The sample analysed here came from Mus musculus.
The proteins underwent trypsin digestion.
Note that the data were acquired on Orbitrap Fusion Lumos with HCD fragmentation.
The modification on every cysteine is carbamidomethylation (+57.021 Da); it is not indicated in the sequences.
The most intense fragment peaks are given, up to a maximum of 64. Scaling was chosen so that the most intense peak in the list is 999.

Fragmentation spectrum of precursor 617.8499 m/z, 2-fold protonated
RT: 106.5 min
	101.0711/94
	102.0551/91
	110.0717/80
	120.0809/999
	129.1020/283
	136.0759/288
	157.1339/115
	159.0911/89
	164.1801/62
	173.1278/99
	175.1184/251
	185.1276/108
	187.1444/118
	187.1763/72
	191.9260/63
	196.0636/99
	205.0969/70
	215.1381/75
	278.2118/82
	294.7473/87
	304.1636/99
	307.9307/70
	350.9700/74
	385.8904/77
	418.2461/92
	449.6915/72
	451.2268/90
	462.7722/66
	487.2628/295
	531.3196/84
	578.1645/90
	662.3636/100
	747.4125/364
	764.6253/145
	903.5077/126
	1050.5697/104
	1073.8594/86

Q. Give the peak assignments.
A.
m/z 175.1184: y(1)
m/z 487.2628: y(4)
m/z 747.4125: y(6)
m/z 903.5077: y(8)
m/z 1050.5697: y(9)
m/z 185.1276: b(2)
m/z 157.1339: a(2)
m/z 205.0969: FG internal
m/z 304.1636: FGV internal
m/z 101.0711: immonium Q
m/z 120.0809: immonium F

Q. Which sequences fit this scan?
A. ALFGVFIPSQR
P(correct): 99%

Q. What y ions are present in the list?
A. y1, y4, y6, y8 and y9.

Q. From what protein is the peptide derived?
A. DNA polymerase epsilon catalytic subunit A (Pole, Q9WVF7), residues 1497 to 1507.